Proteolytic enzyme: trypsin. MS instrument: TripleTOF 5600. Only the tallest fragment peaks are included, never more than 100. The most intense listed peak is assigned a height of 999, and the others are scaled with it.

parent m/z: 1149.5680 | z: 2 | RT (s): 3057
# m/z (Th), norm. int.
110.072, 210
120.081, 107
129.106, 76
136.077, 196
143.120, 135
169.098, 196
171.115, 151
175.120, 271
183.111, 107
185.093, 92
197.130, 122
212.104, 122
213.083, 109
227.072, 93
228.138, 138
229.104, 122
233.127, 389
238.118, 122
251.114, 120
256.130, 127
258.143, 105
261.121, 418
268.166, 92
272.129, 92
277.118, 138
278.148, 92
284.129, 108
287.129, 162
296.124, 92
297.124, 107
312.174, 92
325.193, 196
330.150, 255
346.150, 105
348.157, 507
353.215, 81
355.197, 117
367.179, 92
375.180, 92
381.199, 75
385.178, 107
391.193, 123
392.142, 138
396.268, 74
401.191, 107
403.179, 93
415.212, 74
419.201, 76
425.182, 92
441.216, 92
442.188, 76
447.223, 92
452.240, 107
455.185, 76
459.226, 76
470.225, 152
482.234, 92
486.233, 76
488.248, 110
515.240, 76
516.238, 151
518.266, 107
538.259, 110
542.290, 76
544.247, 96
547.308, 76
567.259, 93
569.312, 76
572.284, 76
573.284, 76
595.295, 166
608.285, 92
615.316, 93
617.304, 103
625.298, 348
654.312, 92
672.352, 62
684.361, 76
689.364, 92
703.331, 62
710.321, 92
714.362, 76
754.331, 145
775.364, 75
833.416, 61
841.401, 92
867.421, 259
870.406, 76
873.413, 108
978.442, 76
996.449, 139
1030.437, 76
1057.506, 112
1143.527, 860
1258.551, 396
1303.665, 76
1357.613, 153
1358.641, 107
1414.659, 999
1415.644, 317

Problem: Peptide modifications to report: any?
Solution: Modifications to report: none.

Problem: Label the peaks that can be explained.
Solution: {"F immonium": 120.081, "Y immonium": 136.077, "a2": 143.120, "b2": 171.115, "y1": 175.120, "internal SPA-H2O": 238.118, "internal SPA": 256.130, "internal AVP": 268.166, "internal SPAV": 355.197, "y3": 391.193, "internal DFE": 392.142, "internal VPYS": 447.223, "y4": 538.259, "internal PYSPAV": 615.316, "y5": 625.298, "y6": 754.331, "y15^2": 841.401, "y7": 867.421, "y8-H2O": 978.442, "y8": 996.449, "y9": 1143.527, "y10": 1258.551, "y11": 1357.613, "y12": 1414.659}

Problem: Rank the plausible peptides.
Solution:
1. VAVPYSPAVGVDFELESFSER [99%]

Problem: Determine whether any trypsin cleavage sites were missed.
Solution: No.